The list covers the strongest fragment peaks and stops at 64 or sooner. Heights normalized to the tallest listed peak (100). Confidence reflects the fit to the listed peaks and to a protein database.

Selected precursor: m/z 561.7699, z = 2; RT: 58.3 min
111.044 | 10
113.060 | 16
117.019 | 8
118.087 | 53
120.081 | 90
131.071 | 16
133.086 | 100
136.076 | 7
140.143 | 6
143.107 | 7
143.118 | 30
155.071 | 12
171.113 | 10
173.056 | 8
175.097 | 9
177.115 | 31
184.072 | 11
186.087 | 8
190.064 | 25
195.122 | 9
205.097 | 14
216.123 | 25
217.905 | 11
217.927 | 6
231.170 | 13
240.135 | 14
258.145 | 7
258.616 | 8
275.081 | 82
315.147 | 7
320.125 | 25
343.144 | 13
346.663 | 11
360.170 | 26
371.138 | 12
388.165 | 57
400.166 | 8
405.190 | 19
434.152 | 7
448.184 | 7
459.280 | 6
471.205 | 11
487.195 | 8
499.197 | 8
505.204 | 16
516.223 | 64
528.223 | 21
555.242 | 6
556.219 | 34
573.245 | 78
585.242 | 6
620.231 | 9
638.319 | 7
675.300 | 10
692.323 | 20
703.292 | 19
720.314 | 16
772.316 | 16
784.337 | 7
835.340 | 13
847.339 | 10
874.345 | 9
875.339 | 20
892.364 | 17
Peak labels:
mz,ion
118.087,y1 +V
231.170,y2 +I
275.081,b2 +[Carbamidomethyl]-C[Carbamidomethyl]G
388.165,b3 +L
516.223,b4 +Q
573.245,b5 +G
720.314,b6 +F
835.340,b7 +D
892.364,b8 +G
499.197,b4-NH3
556.219,b5-NH3
703.292,b6-NH3
874.345,b8-H2O
875.339,b8-NH3
190.064,a1
360.170,a3
692.323,a6
143.118,int(GL-CO)
171.113,int(GL)
173.056,int(DG)
186.087,int(QG)
205.097,int(GF)
320.125,int(GFD)
448.184,int(QGFD)
120.081,imm F
Suggested sequence: [Carbamidomethyl]-C[Carbamidomethyl]GLQGFDGIV
Assignment confidence: 0.70
Next best: none close
Precursor neutral mass: 1121.525 Da

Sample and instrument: The biological source of the sample is Homo sapiens. Enzyme used for proteolysis: trypsin. Spectra were recorded on Q Exactive using HCD fragmentation.